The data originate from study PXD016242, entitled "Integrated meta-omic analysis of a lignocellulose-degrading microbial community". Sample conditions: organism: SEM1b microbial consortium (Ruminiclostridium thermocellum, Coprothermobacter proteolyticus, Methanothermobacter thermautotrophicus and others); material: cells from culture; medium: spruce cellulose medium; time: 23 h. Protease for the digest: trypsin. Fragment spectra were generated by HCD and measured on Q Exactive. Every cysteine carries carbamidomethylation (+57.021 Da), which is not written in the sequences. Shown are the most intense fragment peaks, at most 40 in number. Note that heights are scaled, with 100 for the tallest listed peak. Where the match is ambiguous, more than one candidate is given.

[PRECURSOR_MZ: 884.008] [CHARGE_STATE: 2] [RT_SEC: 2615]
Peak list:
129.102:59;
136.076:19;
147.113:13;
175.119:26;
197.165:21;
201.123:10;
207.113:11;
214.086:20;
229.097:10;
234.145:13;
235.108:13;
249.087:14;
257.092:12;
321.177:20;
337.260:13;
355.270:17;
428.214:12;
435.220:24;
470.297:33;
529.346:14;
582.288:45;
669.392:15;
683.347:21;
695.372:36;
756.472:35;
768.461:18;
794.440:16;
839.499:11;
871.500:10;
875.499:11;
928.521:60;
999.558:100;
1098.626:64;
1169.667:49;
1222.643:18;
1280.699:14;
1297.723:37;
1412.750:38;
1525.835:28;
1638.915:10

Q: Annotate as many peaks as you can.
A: y1 at 175.12 | b3-H2O at 337.26 | b3 at 355.27 | int. LDQA at 428.21 | b4 at 470.30 | y5 at 529.35 | b6 at 669.39 | y7 at 756.47 | b7 at 768.46 | b8 at 839.50 | y8 at 871.50 | p-NH3 2+ at 875.50 | y9 at 928.52 | y10 at 999.56 | y11 at 1098.63 | y12 at 1169.67 | y13-NH3 at 1280.70 | y13 at 1297.72 | y14 at 1412.75 | y15 at 1525.84 | y16 at 1638.92

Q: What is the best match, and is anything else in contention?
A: KLLDQAVAGDNIGALLR
Assignment confidence: 99%

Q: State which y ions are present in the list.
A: y1, y5, y7, y8, y9, y10, y11, y12, y13, y14, y15 and y16.

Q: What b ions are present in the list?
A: b3, b4, b6, b7 and b8.

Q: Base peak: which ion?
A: Peak at m/z 999.558, assigned y10: the last 10 residues (AGDNIGALLR), charge 1+.

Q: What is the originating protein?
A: Elongation factor Tu (tuf, A3DJ00, Acetivibrio thermocellus), residues 270 to 286.